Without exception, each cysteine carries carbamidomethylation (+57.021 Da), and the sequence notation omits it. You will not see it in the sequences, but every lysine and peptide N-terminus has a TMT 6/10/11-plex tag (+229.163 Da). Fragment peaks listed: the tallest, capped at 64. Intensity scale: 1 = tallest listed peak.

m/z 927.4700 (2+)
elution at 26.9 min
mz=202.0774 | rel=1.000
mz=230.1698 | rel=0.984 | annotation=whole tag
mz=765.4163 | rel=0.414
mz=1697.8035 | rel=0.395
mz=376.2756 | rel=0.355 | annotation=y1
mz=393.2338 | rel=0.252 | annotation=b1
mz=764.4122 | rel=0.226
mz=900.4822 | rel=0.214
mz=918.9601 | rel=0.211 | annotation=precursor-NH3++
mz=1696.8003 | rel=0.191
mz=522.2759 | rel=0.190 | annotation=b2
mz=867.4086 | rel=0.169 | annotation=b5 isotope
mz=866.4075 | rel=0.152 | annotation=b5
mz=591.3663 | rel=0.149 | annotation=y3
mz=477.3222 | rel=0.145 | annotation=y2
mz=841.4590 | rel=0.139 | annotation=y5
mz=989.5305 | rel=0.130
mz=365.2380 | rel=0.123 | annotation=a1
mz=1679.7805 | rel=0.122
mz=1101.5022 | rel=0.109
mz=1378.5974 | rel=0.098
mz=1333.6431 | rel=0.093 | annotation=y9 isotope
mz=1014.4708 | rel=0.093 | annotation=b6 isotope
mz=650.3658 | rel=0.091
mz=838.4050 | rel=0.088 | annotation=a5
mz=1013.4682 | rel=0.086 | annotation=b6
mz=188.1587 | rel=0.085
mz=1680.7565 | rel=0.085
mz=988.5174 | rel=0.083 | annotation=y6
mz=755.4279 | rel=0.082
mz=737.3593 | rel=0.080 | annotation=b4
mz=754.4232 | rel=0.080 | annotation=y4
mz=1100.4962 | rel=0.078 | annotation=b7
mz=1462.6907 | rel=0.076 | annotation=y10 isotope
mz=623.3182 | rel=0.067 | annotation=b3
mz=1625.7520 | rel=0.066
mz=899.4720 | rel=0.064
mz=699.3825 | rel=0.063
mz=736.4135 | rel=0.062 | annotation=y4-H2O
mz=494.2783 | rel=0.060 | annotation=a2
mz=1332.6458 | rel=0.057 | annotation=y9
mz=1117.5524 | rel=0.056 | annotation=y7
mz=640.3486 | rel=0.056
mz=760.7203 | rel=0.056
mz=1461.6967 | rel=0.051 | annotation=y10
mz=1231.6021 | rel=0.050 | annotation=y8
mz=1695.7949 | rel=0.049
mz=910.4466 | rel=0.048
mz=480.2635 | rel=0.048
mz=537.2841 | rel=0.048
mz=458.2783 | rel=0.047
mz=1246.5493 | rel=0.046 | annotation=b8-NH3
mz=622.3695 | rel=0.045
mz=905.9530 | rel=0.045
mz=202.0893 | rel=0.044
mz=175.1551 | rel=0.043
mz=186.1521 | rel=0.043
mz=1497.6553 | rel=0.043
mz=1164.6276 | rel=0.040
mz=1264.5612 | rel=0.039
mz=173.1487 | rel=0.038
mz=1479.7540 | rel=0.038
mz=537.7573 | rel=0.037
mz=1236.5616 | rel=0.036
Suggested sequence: YETNEFSYNTK
Probability correct: 99%
PTMs: only the fixed ones | Elemental formula: C78[13C]8H126N16[15N]2O27 | Precursor error: +0.3 ppm | Intensity explained: 49% | Cleavages seen: 10 of 10 | Neutral mass: 1852.925 Da | Order not shown by the fragments: none

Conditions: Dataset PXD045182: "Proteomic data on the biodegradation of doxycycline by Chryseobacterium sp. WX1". The sample comes from Chryseobacterium sp. P567. Conditions of this sample: strain: WX1; material: cells; time: 24 h; medium: doxycycline degradation medium. The digesting enzyme was trypsin. Instrument and fragmentation method: Orbitrap Exploris 480, HCD.